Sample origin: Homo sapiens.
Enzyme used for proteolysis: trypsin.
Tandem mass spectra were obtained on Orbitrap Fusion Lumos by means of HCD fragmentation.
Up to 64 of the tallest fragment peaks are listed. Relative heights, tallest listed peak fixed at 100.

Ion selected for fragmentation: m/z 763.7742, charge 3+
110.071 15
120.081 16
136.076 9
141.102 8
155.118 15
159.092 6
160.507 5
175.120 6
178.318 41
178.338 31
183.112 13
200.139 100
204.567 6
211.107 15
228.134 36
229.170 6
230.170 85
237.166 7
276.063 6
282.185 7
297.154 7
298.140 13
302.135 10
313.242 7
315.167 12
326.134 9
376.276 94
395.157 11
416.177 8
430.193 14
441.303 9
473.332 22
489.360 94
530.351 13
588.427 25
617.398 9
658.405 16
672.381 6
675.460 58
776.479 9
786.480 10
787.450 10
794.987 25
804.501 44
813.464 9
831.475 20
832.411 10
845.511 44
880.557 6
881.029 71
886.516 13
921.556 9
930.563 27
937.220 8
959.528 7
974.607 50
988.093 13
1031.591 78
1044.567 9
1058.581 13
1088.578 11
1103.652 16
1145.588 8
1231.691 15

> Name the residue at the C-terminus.
The residue is lysine (K).

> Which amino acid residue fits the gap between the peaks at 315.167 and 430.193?
The match is aspartate (D): gap 115.026, residue mass 115.027.

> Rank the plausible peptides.
  NLSDVATK(+229.16)QEGLESVLK(+229.16) - secure

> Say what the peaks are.
200.139 [a2+]; 211.107 [b2-NH3+]; 228.134 [b2+]; 230.170 [tag ion]; 297.154 [b3-H2O+]; 298.140 [b3-NH3+]; 302.135 [internal SDV]; 315.167 [b3+]; 376.276 [y1+]; 430.193 [b4+]; 489.360 [y2+]; 530.351 [internal ATK(+229.16)]; 588.427 [y3+]; 658.405 [internal ATK(+229.16)Q]; 675.460 [y4+]; 794.987 [y10++]; 804.501 [y5+]; 845.511 [y11++]; 881.029 [y12++]; 921.556 [y13-H2O++]; 930.563 [y13++]; 974.607 [y7+]; 1031.591 [y15++]; 1103.652 [y8+]

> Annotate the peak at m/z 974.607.
You are looking at y7+ at m/z 974.607, which corresponds to the last 7 residues (GLESVLK), charge 1+.

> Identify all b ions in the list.
b2, b3 and b4.